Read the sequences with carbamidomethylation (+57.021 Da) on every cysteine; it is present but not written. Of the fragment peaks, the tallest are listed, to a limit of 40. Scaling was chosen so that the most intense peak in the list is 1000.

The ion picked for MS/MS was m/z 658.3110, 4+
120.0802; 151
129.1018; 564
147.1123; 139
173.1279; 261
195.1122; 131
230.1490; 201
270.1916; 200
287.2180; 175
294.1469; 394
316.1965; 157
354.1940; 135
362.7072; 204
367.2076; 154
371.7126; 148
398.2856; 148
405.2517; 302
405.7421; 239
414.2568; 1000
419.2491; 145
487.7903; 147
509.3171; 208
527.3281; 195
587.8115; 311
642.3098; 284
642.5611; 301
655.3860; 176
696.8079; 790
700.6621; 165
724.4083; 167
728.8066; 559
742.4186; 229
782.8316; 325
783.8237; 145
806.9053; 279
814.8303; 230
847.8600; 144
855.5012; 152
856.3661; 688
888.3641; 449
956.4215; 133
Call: RLKEQSIFGDHRDEEEETHM[Oxidation]K
Est. probability: 99%
Mods: oxidation on M20; Elemental formula: C109H172N34O40S; Monoisotopic mass: 2629.2191 Da; Protein match: Drebrin (DBN1, Q16643); Location: 250-270; Observed mass: 2629.215 Da
Fragment assignments:
120.0802; 151 imm(F)
129.1018; 564 y1-H2O
147.1123; 139 y1
173.1279; 261 n/a
195.1122; 131 n/a
230.1490; 201 y2-CH4SO
270.1916; 200 b2
287.2180; 175 n/a
294.1469; 394 y2
316.1965; 157 n/a
354.1940; 135 n/a
362.7072; 204 b6-H2O++
367.2076; 154 y3-CH4SO
371.7126; 148 b6++
398.2856; 148 b3
405.2517; 302 n/a
405.7421; 239 n/a
414.2568; 1000 n/a
419.2491; 145 b7-H2O++
487.7903; 147 n/a
509.3171; 208 b4-H2O
527.3281; 195 b4
587.8115; 311 b10++
642.3098; 284 precursor-CH4SO++++
642.5611; 301 precursor-CH4SO++++ isotope
655.3860; 176 b5
696.8079; 790 y11-CH4SO++
700.6621; 165 n/a
724.4083; 167 b6-H2O
728.8066; 559 y11++
742.4186; 229 b6
782.8316; 325 y13-CH4SO++
783.8237; 145 n/a
806.9053; 279 n/a
814.8303; 230 y13++
847.8600; 144 n/a
855.5012; 152 b7
856.3661; 688 y14-CH4SO++
888.3641; 449 y14++
956.4215; 133 n/a

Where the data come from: Species sampled: Homo sapiens. Recorded for this sample: clinical group: histologically normal; time: fetal; material: heart; extract: basic reversed-phase peptide fractionation; method: basic reversed-phase fractionation, LTQ Orbitrap Elite; fraction: 14. The protease used was trypsin. Fragmentation = HCD.